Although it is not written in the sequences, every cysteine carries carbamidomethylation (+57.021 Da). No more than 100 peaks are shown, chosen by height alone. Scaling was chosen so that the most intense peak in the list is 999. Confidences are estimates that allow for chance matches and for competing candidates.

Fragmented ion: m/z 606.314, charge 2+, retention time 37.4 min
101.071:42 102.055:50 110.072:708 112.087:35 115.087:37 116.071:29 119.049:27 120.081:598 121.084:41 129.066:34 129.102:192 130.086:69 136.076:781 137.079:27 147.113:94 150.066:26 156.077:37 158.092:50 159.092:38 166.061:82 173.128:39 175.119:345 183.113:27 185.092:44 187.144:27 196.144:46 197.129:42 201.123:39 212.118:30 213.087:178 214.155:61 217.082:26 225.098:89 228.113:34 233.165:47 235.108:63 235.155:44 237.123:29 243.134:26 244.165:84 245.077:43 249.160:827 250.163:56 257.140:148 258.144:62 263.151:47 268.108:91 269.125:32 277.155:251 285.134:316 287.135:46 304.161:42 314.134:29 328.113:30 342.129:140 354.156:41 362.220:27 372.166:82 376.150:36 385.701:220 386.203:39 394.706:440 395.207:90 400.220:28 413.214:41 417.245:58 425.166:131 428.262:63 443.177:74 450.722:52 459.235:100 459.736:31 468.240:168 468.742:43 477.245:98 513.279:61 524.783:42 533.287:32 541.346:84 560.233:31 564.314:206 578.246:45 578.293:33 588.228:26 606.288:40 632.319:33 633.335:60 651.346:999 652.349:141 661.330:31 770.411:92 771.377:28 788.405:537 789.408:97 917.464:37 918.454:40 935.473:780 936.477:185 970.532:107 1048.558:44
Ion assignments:
* 102.055 = immonium E
* 110.072 = immonium H
* 112.087 = immonium R-17
* 120.081 = immonium F
* 121.084 = immonium F iso1
* 136.076 = immonium Y
* 137.079 = immonium Y iso1
* 158.092 = y1-17
* 175.119 = y1
* 225.098 = int HS
* 235.108 = int SF
* 243.134 = int IE
* 249.160 = a2
* 250.163 = a2 iso1
* 257.140 = int FH-28
* 258.144 = int FH-28 iso1
* 277.155 = b2
* 285.134 = int FH
* 287.135 = y2-17
* 304.161 = y2
* 354.156 = int FHS-18
* 372.166 = int FHS
* 385.701 = y6-18(2+)
* 386.203 = y6-18(2+) iso1
* 394.706 = y6(2+)
* 395.207 = y6(2+) iso1
* 400.220 = y3-17
* 417.245 = y3
* 459.235 = y7-18(2+)
* 459.736 = y7-18(2+) iso1
* 468.240 = y7(2+)
* 468.742 = y7(2+) iso1
* 524.783 = y8(2+)
* 564.314 = y4
* 633.335 = y5-18
* 651.346 = y5
* 652.349 = y5 iso1
* 771.377 = y6-17
* 788.405 = y6
* 789.408 = y6 iso1
* 917.464 = y7-18
* 918.454 = y7-17
* 935.473 = y7
* 936.477 = y7 iso1
* 1048.558 = y8
Ranked matches:
1. YIFHSFIER	confident
PTMs: none | Monoisotopic mass: 1210.6135 Da | Bonds covered: 8 of 8 | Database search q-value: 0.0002 | Protein: Inter-alpha-trypsin inhibitor heavy chain H4 (ITIH4, Q3T052) | Protein positions: 539-547 | Taxon: Bos taurus | Precursor neutral mass: 1210.613 Da

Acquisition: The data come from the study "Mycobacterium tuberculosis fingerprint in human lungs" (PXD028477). The study's record names Homo sapiens and Mycobacterium tuberculosis H37Rv. Sample details: material: exhaled breath condensate; extract: total protein, trypsin digest. Protease: trypsin. The instrument was Q Exactive HF-X.